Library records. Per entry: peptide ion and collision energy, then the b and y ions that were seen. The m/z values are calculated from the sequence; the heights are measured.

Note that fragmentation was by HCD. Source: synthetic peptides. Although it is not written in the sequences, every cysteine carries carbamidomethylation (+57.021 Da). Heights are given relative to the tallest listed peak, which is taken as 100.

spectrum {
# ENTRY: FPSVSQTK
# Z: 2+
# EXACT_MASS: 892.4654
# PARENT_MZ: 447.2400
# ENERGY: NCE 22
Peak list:
746.404 | 15 "y7"
649.352 | 39 "y6"
562.320 | 4 "y5"
463.251 | 7 "y4"
431.229 | 1 "b4"
373.706 | 100 "y7²⁺"
332.160 | 1 "b3"
325.179 | 2 "y6²⁺"
248.160 | 1 "y2"
245.128 | 18 "b2"
147.113 | 2 "y1"
}

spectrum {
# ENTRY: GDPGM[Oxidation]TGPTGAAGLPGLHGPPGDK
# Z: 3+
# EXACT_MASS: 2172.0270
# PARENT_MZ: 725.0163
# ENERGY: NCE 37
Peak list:
1444.754 | 3 "y16"
1343.707 | 6 "y15"
1286.685 | 3 "y14"
1215.648 | 10 "y13"
1144.611 | 14 "y12"
1087.589 | 4 "y11"
1086.452 | 2 "b13"
974.505 | 100 "y10"
958.393 | 1 "b11"
877.453 | 13 "y9"
820.431 | 5 "y8"
799.918 | 3 "y18²⁺"
771.407 | 4 "y17²⁺"
707.347 | 36 "y7"
672.357 | 2 "y15²⁺"
632.234 | 3 "b7"
608.328 | 4 "y13²⁺"
575.213 | 5 "b6"
572.809 | 2 "y12²⁺"
570.288 | 92 "y6"
544.298 | 1 "y11²⁺"
513.267 | 74 "y5"
487.756 | 68 "y10²⁺"
474.165 | 9 "b5"
439.230 | 6 "y9²⁺"
416.214 | 23 "y4"
410.719 | 3 "y8²⁺"
354.177 | 18 "y7²⁺"
327.130 | 8 "b4"
319.161 | 6 "y3"
270.108 | 7 "b3"
262.140 | 6 "y2"
173.056 | 4 "b2"
147.113 | 15 "y1"
}

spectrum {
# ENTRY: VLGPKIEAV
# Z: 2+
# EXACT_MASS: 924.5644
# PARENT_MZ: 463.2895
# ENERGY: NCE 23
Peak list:
826.503 | 13 "y8"
808.493 | 43 "b8"
737.456 | 21 "b7"
713.419 | 100 "y7"
656.398 | 10 "y6"
608.413 | 3 "b6"
559.345 | 1 "y5"
495.329 | 1 "b5"
431.250 | 1 "y4"
413.755 | 6 "y8²⁺"
404.750 | 8 "b8²⁺"
369.231 | 2 "b7²⁺"
367.234 | 1 "b4"
357.213 | 2 "y7²⁺"
328.703 | 2 "y6²⁺"
318.166 | 1 "y3"
304.710 | 1 "b6²⁺"
270.181 | 6 "b3"
213.160 | 42 "b2"
189.123 | 16 "y2"
118.086 | 25 "y1"
}

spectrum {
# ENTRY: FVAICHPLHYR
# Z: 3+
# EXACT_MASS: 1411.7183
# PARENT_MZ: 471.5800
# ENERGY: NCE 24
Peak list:
1095.552 | 1 "y8"
982.468 | 1 "y7"
822.437 | 3 "y6"
728.355 | 1 "b6"
685.378 | 11 "y5"
633.332 | 11 "y10²⁺"
591.296 | 1 "b5"
588.325 | 1 "y4"
583.798 | 100 "y9²⁺"
548.279 | 9 "y8²⁺"
491.737 | 11 "y7²⁺"
475.241 | 2 "y3"
431.265 | 1 "b4"
413.207 | 1 "b7²⁺"
411.722 | 3 "y6²⁺"
364.681 | 1 "b6²⁺"
343.193 | 2 "y5²⁺"
338.182 | 1 "y2"
318.181 | 2 "b3"
247.144 | 12 "b2"
238.124 | 1 "y3²⁺"
175.119 | 1 "y1"
}

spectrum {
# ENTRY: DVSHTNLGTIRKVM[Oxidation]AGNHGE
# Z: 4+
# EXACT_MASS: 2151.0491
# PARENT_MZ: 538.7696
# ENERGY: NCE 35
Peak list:
857.439 | 11 "y16²⁺"
848.944 | 4 "b16²⁺"
806.915 | 6 "y15²⁺"
711.397 | 4 "b13²⁺"
693.351 | 22 "y13²⁺"
664.841 | 7 "y12²⁺"
661.862 | 13 "b12²⁺"
654.284 | 12 "b6"
646.659 | 21 "y18³⁺"
617.648 | 14 "y17³⁺"
614.317 | 9 "y11²⁺"
571.962 | 10 "y16³⁺"
566.298 | 9 "b16³⁺"
540.241 | 5 "b5"
538.279 | 35 "y15³⁺"
513.205 | 4 "y5"
500.265 | 6 "y14³⁺"
462.570 | 3 "y13³⁺"
443.563 | 2 "y12³⁺"
439.194 | 4 "b4"
342.141 | 14 "y3"
327.646 | 2 "b6²⁺"
302.135 | 4 "b3"
215.103 | 41 "b2"
205.082 | 20 "y2"
148.060 | 100 "y1"
}

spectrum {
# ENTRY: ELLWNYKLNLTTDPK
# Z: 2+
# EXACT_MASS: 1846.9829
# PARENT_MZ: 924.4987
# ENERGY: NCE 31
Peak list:
1605.864 | 12 "y13"
1604.832 | 13 "b13"
1492.779 | 6 "y12"
1306.700 | 13 "y11"
1287.710 | 2 "b10"
1192.657 | 10 "y10"
1174.625 | 3 "b9"
1060.583 | 4 "b8"
1029.594 | 10 "y9"
947.499 | 1 "b7"
901.499 | 12 "y8"
859.977 | 2 "y14²⁺"
819.404 | 3 "b6"
803.435 | 10 "y13²⁺"
788.415 | 7 "y7"
746.893 | 13 "y12²⁺"
674.372 | 3 "y6"
656.340 | 3 "b5"
653.854 | 4 "y11²⁺"
596.832 | 1 "y10²⁺"
561.288 | 6 "y5"
542.297 | 4 "b4"
515.301 | 1 "y9²⁺"
460.240 | 3 "y4"
359.193 | 3 "y3"
356.218 | 13 "b3"
244.166 | 100 "y2"
243.134 | 25 "b2"
147.113 | 7 "y1"
}

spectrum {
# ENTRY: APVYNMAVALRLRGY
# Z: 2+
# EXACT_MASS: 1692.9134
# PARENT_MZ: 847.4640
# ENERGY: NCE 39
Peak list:
1426.762 | 13 "y12"
1263.699 | 15 "y11"
1149.656 | 6 "y10"
1018.616 | 13 "y9"
947.578 | 7 "y8"
848.510 | 8 "y7"
811.945 | 21 "y14²⁺"
763.419 | 5 "y13²⁺"
713.885 | 13 "y12²⁺"
676.312 | 7 "b6"
632.353 | 10 "y11²⁺"
545.272 | 10 "b5"
508.288 | 10 "y4"
431.229 | 9 "b4"
395.204 | 5 "y3"
268.166 | 42 "b3"
182.081 | 14 "y1"
169.097 | 100 "b2"
}

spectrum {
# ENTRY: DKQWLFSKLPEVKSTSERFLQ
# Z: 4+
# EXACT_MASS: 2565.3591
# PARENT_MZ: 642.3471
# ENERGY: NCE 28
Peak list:
1095.579 | 3 "y9"
1033.547 | 5 "b8"
948.515 | 7 "y16²⁺"
905.452 | 4 "b7"
880.452 | 11 "y7"
874.981 | 15 "y15²⁺"
831.465 | 8 "y14²⁺"
818.420 | 9 "b6"
807.437 | 13 "b20³⁺"
800.448 | 6 "b13²⁺"
779.405 | 11 "y6"
775.086 | 22 "y19³⁺"
769.743 | 25 "b19³⁺"
767.417 | 23 "y13²⁺"
736.401 | 12 "b12²⁺"
732.400 | 18 "y18³⁺"
720.720 | 4 "b18³⁺"
710.875 | 100 "y12²⁺"
692.373 | 5 "y5"
686.867 | 16 "b11²⁺"
671.351 | 13 "b5"
670.374 | 9 "y17³⁺"
662.349 | 5 "y11²⁺"
632.679 | 10 "y16³⁺"
622.345 | 3 "b10²⁺"
597.828 | 30 "y10²⁺"
596.661 | 3 "b15³⁺"
583.656 | 3 "y15³⁺"
573.819 | 23 "b9²⁺"
563.330 | 5 "y4"
562.979 | 6 "b14³⁺"
558.267 | 8 "b4"
554.646 | 4 "y14³⁺"
548.293 | 9 "y9²⁺"
517.277 | 3 "b8²⁺"
511.947 | 3 "y13³⁺"
474.253 | 12 "y12³⁺"
453.229 | 2 "b7²⁺"
372.188 | 9 "b3"
260.160 | 8 "y2"
244.129 | 20 "b2"
147.076 | 60 "y1"
}

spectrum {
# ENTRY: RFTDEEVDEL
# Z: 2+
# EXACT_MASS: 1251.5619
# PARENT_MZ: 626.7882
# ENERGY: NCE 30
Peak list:
1121.475 | 37 "b9"
992.432 | 82 "b8"
877.405 | 54 "b7"
778.337 | 100 "b6"
733.325 | 1 "y6"
649.294 | 25 "b5"
561.241 | 1 "b9²⁺"
520.251 | 20 "b4"
496.720 | 2 "b8²⁺"
475.240 | 1 "y4"
439.206 | 5 "b7²⁺"
405.224 | 5 "b3"
389.672 | 5 "b6²⁺"
376.171 | 9 "y3"
325.151 | 1 "b5²⁺"
304.177 | 3 "b2"
261.145 | 8 "y2"
132.102 | 32 "y1"
}

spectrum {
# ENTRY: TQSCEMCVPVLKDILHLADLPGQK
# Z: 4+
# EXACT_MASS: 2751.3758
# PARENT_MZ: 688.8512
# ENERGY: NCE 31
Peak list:
1757.032 | 2 "y16"
1447.827 | 5 "y13"
1319.732 | 5 "y12"
1204.705 | 3 "y11"
1138.611 | 8 "y20²⁺"
1091.621 | 6 "y10"
1074.089 | 11 "y19²⁺"
1008.569 | 17 "y18²⁺"
978.537 | 17 "y9"
928.554 | 13 "y17²⁺"
897.290 | 4 "b7"
879.020 | 100 "y16²⁺"
841.764 | 22 "y22³⁺"
841.478 | 22 "y8"
830.493 | 8 "y15²⁺"
812.753 | 11 "y21³⁺"
780.959 | 21 "y14²⁺"
759.410 | 3 "y20³⁺"
737.259 | 4 "b6"
728.394 | 30 "y7"
724.417 | 13 "y13²⁺"
716.395 | 7 "y19³⁺"
672.715 | 3 "y18³⁺"
660.370 | 5 "y12²⁺"
657.357 | 19 "y6"
619.372 | 2 "y17³⁺"
606.219 | 8 "b5"
602.856 | 2 "y11²⁺"
586.349 | 32 "y16³⁺"
542.330 | 29 "y5"
489.772 | 14 "y9²⁺"
477.176 | 3 "b4"
429.246 | 53 "y4"
332.193 | 6 "y3"
317.146 | 8 "b3"
275.171 | 4 "y2"
230.114 | 64 "b2"
147.113 | 15 "y1"
}

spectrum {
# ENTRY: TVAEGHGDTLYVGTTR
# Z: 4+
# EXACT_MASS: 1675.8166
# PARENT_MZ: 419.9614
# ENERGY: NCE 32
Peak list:
981.464 | 25 "b10"
868.380 | 33 "b9"
767.332 | 13 "b8"
696.367 | 7 "y6"
652.305 | 5 "b7"
595.283 | 20 "b6"
533.304 | 25 "y5"
434.236 | 100 "y4"
377.214 | 7 "y3"
201.123 | 24 "b2"
175.119 | 45 "y1"
}

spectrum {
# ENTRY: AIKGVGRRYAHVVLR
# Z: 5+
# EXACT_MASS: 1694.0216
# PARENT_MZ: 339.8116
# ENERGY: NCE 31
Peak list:
857.499 | 2 "y7"
694.436 | 1 "y6"
691.910 | 1 "y12²⁺"
654.886 | 2 "b12²⁺"
623.399 | 4 "y5"
613.865 | 3 "y10²⁺"
605.352 | 19 "b11²⁺"
536.822 | 2 "b10²⁺"
507.644 | 1 "b14³⁺"
507.304 | 1 "y8²⁺"
504.307 | 53 "y13³⁺"
486.340 | 22 "y4"
461.609 | 100 "y12³⁺"
442.602 | 4 "y11³⁺"
436.926 | 2 "b12³⁺"
429.253 | 1 "y7²⁺"
409.579 | 2 "y10³⁺"
403.904 | 9 "b11³⁺"
387.271 | 60 "y3"
347.722 | 1 "y6²⁺"
334.538 | 1 "b9³⁺"
312.203 | 5 "y5²⁺"
288.203 | 53 "y2"
243.674 | 1 "y4²⁺"
194.139 | 1 "y3²⁺"
185.128 | 5 "b2"
175.119 | 43 "y1"
}